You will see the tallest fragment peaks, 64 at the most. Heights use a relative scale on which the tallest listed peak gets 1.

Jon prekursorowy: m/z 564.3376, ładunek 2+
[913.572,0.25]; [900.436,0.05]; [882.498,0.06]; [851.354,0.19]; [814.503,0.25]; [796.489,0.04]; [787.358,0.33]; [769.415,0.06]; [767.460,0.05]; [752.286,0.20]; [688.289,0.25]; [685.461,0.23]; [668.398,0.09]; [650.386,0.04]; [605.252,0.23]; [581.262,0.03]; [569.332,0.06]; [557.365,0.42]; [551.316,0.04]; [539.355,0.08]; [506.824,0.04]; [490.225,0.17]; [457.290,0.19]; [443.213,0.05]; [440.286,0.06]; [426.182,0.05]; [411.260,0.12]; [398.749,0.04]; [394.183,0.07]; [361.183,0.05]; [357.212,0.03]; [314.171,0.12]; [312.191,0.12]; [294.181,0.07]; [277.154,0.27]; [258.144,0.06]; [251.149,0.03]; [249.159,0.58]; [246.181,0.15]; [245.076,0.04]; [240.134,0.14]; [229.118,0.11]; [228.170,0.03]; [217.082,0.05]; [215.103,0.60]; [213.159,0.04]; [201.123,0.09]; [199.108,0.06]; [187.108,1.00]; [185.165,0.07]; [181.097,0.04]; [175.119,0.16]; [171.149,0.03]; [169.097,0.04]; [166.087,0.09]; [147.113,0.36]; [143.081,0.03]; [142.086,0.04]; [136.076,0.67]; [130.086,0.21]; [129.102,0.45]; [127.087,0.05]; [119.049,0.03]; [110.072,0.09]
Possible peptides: {"DVVEKPTIVK": "very strong, 99%"}
Modifications: none
Molecular formula: C51H90N12O16
Theoretical neutral mass: 1126.6598 Da
Explained intensity: 61%
Backbone bonds with an ion: 8 of 9
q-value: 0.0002
Species: Drosophila melanogaster
Observed mass: 1126.661 Da
Fragment annotation:
[913.572,0.25] [y8+]; [900.436,0.05] [unassigned]; [882.498,0.06] [b8+]; [851.354,0.19] [unassigned]; [814.503,0.25] [y7+]; [796.489,0.04] [y7-H2O+]; [787.358,0.33] [unassigned]; [769.415,0.06] [b7+]; [767.460,0.05] [unassigned]; [752.286,0.20] [unassigned]; [688.289,0.25] [unassigned]; [685.461,0.23] [y6+]; [668.398,0.09] [unassigned]; [650.386,0.04] [unassigned]; [605.252,0.23] [unassigned]; [581.262,0.03] [unassigned]; [569.332,0.06] [unassigned]; [557.365,0.42] [y5+]; [551.316,0.04] [unassigned]; [539.355,0.08] [y5-H2O+]; [506.824,0.04] [y9++]; [490.225,0.17] [unassigned]; [457.290,0.19] [y8++]; [443.213,0.05] [b4+]; [440.286,0.06] [int. KPTI]; [426.182,0.05] [unassigned]; [411.260,0.12] [int. PTIV]; [398.749,0.04] [y7-H2O++]; [394.183,0.07] [unassigned]; [361.183,0.05] [unassigned]; [357.212,0.03] [int. VEK]; [314.171,0.12] [b3+]; [312.191,0.12] [int. PTI]; [294.181,0.07] [int. PTI-H2O]; [277.154,0.27] [b5-H2O++]; [258.144,0.06] [int. EK]; [251.149,0.03] [unassigned]; [249.159,0.58] [unassigned]; [246.181,0.15] [y2+]; [245.076,0.04] [unassigned]; [240.134,0.14] [int. EK-H2O]; [229.118,0.11] [int. VE]; [228.170,0.03] [y2-H2O+]; [217.082,0.05] [unassigned]; [215.103,0.60] [b2+]; [213.159,0.04] [int. IV]; [201.123,0.09] [int. VE-CO]; [199.108,0.06] [int. PT]; [187.108,1.00] [a2+]; [185.165,0.07] [int. IV-CO]; [181.097,0.04] [int. PT-H2O]; [175.119,0.16] [unassigned]; [171.149,0.03] [unassigned]; [169.097,0.04] [unassigned]; [166.087,0.09] [unassigned]; [147.113,0.36] [y1+]; [143.081,0.03] [unassigned]; [142.086,0.04] [unassigned]; [136.076,0.67] [unassigned]; [130.086,0.21] [y1-NH3+]; [129.102,0.45] [y1-H2O+]; [127.087,0.05] [unassigned]; [119.049,0.03] [unassigned]; [110.072,0.09] [unassigned]

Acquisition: The sample material stems from Drosophila melanogaster. Enzyme used for proteolysis: trypsin. Mass spectrometer Q Exactive, fragmentation HCD.